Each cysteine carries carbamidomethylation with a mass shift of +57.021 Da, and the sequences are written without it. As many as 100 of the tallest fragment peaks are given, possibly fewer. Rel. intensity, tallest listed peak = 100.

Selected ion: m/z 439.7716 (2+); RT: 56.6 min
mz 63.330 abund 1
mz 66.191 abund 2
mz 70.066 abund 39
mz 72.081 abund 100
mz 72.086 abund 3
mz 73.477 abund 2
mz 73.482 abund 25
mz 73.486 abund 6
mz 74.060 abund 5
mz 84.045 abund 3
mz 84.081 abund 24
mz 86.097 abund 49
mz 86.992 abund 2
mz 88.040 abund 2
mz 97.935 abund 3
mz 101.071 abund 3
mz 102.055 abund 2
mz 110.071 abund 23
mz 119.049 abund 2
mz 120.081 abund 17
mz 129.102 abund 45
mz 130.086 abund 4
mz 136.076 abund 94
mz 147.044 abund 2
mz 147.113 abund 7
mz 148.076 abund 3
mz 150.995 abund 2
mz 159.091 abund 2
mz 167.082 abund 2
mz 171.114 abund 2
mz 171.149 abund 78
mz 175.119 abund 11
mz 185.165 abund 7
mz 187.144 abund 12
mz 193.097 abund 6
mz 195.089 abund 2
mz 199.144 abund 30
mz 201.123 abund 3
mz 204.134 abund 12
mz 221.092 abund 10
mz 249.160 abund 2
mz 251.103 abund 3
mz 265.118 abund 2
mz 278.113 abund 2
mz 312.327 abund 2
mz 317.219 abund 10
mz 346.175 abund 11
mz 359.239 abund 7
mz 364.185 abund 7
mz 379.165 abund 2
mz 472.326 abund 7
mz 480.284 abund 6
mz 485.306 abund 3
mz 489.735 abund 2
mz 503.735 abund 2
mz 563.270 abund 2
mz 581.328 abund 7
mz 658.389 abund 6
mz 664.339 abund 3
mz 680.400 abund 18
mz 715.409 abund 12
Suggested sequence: VVVTYIGK, probability 99%
Modifications: none; Calculated monoisotopic mass: 877.5273 Da; Precursor mass error: +1.5 ppm; Organism: Nematostella vectensis; Neutral mass: 877.529 Da; Residues whose order the peaks leave open: none
Fragment ions: 72.08 (V immonium); 136.08 (Y immonium); 171.15 (a2); 86.10 (L/I immonium); 129.10 (y1-H2O); 199.14 (b2); 84.08 (K-NH3 immonium); 680.40 (y6); 204.13 (y2); 346.18 (int VTY-H2O); 317.22 (y3); 147.11 (y1); 581.33 (y5); 364.19 (int VTY); 480.28 (y4); 74.06 (T immonium); 130.09 (y1-NH3); 201.12 (int VT); 265.12 (int TY); 171.11 (int IG)

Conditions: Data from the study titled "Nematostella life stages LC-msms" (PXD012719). Sample source (organism): Nematostella vectensis. Enzyme: trypsin. Recorded with HCD fragmentation (instrument: Q Exactive).